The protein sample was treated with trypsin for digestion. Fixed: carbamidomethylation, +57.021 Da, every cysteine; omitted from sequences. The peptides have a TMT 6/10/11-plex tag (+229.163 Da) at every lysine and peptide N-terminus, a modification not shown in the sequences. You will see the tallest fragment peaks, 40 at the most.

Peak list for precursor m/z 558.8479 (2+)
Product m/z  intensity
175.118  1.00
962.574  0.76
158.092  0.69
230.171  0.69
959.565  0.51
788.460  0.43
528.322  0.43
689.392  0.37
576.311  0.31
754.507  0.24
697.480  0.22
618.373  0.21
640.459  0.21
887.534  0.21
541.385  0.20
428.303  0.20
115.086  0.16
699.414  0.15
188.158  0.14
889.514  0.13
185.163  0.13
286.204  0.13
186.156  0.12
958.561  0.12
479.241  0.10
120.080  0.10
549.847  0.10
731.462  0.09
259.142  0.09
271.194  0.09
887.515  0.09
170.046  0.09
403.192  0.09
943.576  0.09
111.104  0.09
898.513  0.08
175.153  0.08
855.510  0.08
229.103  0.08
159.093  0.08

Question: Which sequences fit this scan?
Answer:
#1 VVLVGGSTR (0.99)

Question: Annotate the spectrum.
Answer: 175.118 (y1), 158.092 (y1-NH3), 230.171 (intact tag), 788.460 (y8), 689.392 (y7), 576.311 (y6), 754.507 (b6), 697.480 (b5), 640.459 (b4), 541.385 (b3), 428.303 (b2), 549.847 (p-H2O++), 259.142 (y2-NH3), 403.192 (y4-NH3), 159.093 (y1-NH3 isotope)

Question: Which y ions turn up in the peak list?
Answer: y1, y6, y7 and y8.

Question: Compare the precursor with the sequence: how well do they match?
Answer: Expected m/z 558.8506; deviation -4.7 ppm.

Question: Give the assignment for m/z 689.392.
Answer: The peak at m/z 689.392 belongs to y7, i.e. the last 7 residues (LVGGSTR), charge 1+.